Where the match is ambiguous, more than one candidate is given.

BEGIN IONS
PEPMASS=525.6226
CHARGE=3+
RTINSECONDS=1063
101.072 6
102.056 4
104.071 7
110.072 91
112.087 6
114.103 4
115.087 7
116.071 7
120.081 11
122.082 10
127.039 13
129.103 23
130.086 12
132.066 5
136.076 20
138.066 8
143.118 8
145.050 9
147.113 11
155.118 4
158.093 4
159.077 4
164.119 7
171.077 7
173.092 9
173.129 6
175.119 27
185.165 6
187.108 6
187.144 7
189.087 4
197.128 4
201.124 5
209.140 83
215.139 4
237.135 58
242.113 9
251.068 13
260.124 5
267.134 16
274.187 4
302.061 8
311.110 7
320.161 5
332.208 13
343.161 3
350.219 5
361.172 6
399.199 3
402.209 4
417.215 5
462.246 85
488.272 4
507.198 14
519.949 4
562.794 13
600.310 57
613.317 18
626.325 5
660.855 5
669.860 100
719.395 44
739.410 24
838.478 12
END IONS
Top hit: HVITGPVRDPSPSGR
Posterior probability: 90%
Formula: C67H111N23O21
Calculated mass: 1573.8325 Da
Matched intensity: 56%
Bonds covered: 6 of 14
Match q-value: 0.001
Peak labels:
175.119  y1
600.310  y6
562.794  y11^2+
613.317  y12^2+
669.860  y13^2+
719.395  y14^2+
237.135  b2
350.219  b3
488.272  b9^2+
158.093  y1-NH3
399.199  y4-NH3
660.855  y13-H2O^2+
332.208  b3-H2O
209.140  a2
159.077  internal TG
187.144  internal IT-CO
197.128  internal PV
215.139  internal IT
242.113  internal PSG
110.072  H immonium
112.087  R-NH3 immonium

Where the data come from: Conditions of this sample: material: painting ground layer (canvas). The sample was digested using trypsin. The mass spectrometer used was Q Exactive HF, with HCD as the fragmentation method.